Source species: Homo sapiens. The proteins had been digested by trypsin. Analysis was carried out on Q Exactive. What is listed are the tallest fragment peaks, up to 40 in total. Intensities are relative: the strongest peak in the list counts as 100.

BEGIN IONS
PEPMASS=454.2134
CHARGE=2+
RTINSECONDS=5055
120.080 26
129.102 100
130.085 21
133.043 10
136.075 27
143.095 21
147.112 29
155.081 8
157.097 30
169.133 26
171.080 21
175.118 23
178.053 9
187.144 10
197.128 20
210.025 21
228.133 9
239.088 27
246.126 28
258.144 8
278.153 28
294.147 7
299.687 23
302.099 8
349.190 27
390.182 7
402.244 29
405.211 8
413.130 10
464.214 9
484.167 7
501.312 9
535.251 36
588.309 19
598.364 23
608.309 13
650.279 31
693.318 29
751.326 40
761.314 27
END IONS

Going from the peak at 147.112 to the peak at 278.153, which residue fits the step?
For a gap of 131.041, the match is methionine (M), with residue mass 131.040.

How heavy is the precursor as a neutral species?
Using (m/z − 1.00728) × 2, the mass is 906.412 Da.

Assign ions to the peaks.
y1 = 147.11, y2 = 278.15, y3 = 349.19, y4 = 464.21, y5 = 535.25, y6 = 650.28, y7 = 751.33, b1 = 157.10, b2 = 258.14, b7 = 761.31, y1-17 = 130.09, a1 = 129.10, internal DAD = 302.10

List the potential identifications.
[+43.0058]-LTDADAMK (good)

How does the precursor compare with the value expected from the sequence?
The m/z calculates to 454.2131, so the error is +0.6 ppm.